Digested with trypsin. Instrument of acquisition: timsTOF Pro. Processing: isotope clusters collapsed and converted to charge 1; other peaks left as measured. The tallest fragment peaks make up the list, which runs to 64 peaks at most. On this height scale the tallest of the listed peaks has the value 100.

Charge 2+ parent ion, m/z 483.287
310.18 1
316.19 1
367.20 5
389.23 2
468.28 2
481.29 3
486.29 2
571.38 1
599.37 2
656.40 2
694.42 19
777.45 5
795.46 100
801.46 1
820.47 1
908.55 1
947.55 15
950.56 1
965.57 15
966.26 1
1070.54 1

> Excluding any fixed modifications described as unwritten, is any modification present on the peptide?
Yes. Present: hydroxyisobutyrylation on K4.

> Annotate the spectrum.
310.18 y(2) +YK, 367.20 y(3) +G, 694.42 y(5) +K(hib)L, 795.46 y(6) +T, 908.55 y(7) +I, 486.29 b(4), 599.37 b(5) +L, 656.40 b(6) +G, 777.45 y(6)-H2O, 389.23 y(6)-H2O++, 468.28 b(4)-H2O, 801.46 b(7)-H2O, 571.38 a(5), 965.57 precursor, 316.19 internal-TK(hib)

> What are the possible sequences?
GITK(hib)LGYK
P(correct): 90%